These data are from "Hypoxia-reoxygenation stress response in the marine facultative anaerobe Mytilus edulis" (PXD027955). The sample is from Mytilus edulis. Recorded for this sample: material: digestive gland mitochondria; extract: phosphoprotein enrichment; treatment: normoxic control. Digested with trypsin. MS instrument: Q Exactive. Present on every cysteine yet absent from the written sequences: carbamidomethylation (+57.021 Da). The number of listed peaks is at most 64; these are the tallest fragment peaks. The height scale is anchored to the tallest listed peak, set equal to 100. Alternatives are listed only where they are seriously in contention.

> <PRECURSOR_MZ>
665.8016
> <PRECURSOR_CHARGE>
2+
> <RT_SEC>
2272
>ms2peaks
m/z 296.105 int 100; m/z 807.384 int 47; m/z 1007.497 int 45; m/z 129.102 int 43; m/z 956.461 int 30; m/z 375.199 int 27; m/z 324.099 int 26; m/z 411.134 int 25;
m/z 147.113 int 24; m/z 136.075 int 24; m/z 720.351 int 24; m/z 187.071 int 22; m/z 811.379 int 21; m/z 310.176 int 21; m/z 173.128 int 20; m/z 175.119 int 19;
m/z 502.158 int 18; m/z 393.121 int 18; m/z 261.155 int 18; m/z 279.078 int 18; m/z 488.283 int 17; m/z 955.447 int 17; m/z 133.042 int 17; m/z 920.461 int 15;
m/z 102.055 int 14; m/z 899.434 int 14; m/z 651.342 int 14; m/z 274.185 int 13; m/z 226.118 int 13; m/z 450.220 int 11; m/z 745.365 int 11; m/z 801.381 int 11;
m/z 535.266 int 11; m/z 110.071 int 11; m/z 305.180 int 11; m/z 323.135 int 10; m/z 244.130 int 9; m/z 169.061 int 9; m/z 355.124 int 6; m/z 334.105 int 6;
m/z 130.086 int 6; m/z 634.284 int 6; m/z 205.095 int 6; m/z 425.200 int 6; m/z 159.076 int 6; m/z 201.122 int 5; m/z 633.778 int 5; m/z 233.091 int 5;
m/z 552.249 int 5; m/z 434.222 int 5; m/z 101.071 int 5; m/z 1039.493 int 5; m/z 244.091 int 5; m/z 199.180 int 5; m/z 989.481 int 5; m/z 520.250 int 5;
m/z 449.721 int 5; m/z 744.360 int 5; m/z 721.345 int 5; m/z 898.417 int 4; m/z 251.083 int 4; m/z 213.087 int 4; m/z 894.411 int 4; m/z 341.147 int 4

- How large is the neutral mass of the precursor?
  It comes to 1329.589 Da, via (m/z − 1.00728) × 2.

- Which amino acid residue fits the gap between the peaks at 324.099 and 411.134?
  A difference of 87.035 is observed; it matches serine (S), residue mass 87.032.

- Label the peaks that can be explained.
  147.113 [y1], 305.180 [y3], 434.222 [y4], 535.266 [y5], 720.351 [y7], 807.384 [y8], 920.461 [y9], 1007.497 [y10], 324.099 [b2], 411.134 [b3], 129.102 [y1-H2O], 130.086 [y1-NH3], 201.122 [y2-NH3], 989.481 [y10-H2O], 393.121 [b3-H2O], 133.042 [a1], 296.105 [a2], 159.076 [internal SA], 101.071 [imm(Q)], 102.055 [imm(E)], 136.075 [imm(Y)]

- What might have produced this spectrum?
  CYSLSGQTESAK 99%
Looks chimeric with: EGGEM(ox)CYLNNK (2+, m/z 665.77): 187.071 [b2], 244.091 [b3], 261.155 [y2], 375.199 [y3], 488.283 [y4], 651.342 [y5], 811.379 [y6]